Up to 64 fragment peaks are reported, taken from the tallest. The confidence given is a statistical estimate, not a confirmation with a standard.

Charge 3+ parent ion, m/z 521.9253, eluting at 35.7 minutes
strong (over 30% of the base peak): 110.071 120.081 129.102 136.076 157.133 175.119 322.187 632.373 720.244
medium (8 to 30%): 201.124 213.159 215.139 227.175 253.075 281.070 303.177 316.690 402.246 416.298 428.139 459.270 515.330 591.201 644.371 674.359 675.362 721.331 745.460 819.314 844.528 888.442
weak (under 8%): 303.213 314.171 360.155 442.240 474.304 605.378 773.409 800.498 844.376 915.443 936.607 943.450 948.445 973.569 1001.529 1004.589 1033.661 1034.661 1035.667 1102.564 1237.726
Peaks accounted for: 175.12 is y1; 303.21 is y2; 416.30 is y3; 632.37 is y5; 316.69 is y5(2+); 745.46 is y6; 844.53 is y7; 973.57 is y8; 281.07 is b2; 428.14 is b3; 591.20 is b4; 720.24 is b5; 819.31 is b6; 253.08 is a2; 201.12 is internal LS; 213.16 is internal VL; 110.07 is imm H; 120.08 is imm F; 136.08 is imm Y
Possible identities:
  C(pyrocam)HFYEVLSEIKR (confidence 75%)

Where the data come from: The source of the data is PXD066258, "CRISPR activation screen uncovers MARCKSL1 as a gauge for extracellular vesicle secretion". Organism: Homo sapiens. The protease here was trypsin. Peptide fragmentation: HCD.